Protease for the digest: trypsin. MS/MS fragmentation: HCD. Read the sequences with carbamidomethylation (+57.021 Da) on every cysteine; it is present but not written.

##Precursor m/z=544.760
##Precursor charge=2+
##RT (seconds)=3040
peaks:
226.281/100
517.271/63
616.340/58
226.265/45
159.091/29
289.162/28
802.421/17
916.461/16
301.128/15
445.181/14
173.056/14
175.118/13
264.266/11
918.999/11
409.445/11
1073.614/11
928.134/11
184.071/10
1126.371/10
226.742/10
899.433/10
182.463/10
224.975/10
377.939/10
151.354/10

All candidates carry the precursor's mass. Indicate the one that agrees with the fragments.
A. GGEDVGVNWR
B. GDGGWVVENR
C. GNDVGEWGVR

GDGGWVVENR, candidate B.

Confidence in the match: high, 99%
Marked peaks: [(517.271, "y(4)"), (616.340, "y(5)"), (159.091, "imm. W"), (289.162, "y(2)"), (802.421, "y(6)"), (916.461, "y(8)"), (301.128, "internal GGW"), (173.056, "b(2)"), (175.118, "y(1)"), (899.433, "y(8)-17")]